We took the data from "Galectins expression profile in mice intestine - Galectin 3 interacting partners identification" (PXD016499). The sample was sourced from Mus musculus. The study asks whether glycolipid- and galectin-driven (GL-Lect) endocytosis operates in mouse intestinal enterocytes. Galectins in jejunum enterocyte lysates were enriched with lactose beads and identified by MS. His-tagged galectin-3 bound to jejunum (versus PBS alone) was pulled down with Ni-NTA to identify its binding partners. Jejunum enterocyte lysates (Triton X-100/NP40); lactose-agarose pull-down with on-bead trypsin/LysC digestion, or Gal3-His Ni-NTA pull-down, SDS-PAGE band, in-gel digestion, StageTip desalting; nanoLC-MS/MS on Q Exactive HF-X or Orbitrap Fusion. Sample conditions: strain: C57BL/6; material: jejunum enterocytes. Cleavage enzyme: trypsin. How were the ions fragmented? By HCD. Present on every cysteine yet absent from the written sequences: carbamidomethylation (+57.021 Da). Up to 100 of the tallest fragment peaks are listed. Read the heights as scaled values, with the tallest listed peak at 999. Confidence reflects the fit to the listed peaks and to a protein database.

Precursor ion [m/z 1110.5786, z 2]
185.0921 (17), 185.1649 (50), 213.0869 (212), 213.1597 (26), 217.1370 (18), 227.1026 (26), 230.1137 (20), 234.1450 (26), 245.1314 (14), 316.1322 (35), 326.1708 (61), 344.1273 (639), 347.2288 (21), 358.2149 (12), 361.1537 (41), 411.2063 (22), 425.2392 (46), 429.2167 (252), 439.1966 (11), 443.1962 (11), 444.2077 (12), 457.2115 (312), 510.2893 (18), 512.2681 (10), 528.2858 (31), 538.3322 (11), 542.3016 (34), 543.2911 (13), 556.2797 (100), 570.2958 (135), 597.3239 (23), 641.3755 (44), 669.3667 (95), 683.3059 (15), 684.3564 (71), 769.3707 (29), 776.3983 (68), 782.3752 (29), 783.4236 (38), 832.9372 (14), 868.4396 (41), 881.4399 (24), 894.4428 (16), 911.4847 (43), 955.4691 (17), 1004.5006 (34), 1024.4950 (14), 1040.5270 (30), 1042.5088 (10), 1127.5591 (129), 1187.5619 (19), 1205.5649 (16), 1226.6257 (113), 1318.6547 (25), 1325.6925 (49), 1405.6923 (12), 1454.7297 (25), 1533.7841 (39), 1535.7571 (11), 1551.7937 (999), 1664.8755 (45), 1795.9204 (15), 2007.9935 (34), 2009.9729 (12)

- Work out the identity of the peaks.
  185.0921  int. PD-CO
185.1649  a2
213.0869  int. PD
213.1597  b2
217.1370  int. MI-CO
227.1026  int. PE
234.1450  y2
245.1314  int. MI
326.1708  int. PEV
344.1273  int. PDM
347.2288  y3
425.2392  b4
443.1962  int. VPDM
444.2077  int. VSEQ
457.2115  int. PDMI
510.2893  y4
512.2681  int. PEVVS
528.2858  a5
556.2797  b5
597.3239  y5
669.3667  b6
683.3059  int. PDMIPE
684.3564  y6
776.3983  y14++
783.4236  y7
832.9372  y15++
911.4847  y8
1004.5006  y18++
1040.5270  y9
1127.5591  y10
1226.6257  y11
1325.6925  y12
1454.7297  y13
1533.7841  y14-H2O
1551.7937  y14
1664.8755  y15
1795.9204  y16
2007.9935  y18

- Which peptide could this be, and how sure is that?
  {"LVPDMIPEVVSEQVSSYLSK": 0.99}

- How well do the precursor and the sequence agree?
  The theoretical m/z is 1110.5770, which gives an error of +1.4 ppm.